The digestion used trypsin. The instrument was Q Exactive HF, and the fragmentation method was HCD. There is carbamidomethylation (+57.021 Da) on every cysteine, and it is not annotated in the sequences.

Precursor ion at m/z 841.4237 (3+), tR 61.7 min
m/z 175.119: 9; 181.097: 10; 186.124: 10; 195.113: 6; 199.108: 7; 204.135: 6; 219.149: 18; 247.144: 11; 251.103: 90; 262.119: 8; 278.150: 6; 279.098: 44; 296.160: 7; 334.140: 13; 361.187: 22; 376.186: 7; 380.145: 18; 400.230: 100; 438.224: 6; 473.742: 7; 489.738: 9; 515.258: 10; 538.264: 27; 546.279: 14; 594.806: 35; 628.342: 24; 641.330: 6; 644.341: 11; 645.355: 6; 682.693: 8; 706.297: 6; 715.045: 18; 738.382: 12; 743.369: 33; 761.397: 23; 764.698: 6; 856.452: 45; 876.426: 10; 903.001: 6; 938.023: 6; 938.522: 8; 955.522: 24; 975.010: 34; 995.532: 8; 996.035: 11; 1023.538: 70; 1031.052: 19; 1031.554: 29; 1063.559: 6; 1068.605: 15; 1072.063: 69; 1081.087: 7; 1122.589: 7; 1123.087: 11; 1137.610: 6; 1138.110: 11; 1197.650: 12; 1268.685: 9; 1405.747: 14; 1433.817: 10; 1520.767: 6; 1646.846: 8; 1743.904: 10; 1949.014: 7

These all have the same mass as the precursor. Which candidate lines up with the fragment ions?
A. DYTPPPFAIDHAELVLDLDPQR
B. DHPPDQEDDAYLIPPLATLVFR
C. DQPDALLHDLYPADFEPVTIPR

The answer is A.

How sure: confident, 99%
Interpreted peaks: 175.12: y1, 181.10: TP-H2O internal, 195.11: PP internal, 199.11: TP internal, 251.10: a2, 278.15: TPP-H2O internal, 279.10: b2, 296.16: TPP internal, 380.15: b3, 400.23: y3, 515.26: y4, 628.34: y5, 641.33: PPFAID internal, 715.05: y19+++, 743.37: y6, 856.45: y7, 955.52: y8, 975.01: y17++, 1023.54: y18++, 1063.56: y19-NH3++, 1068.61: y9, 1072.06: y19++, 1122.59: y20++, 1123.09: y20++ isotope, 1197.65: y10, 1268.69: y11, 1405.75: y12, 1520.77: y13, 1949.01: y17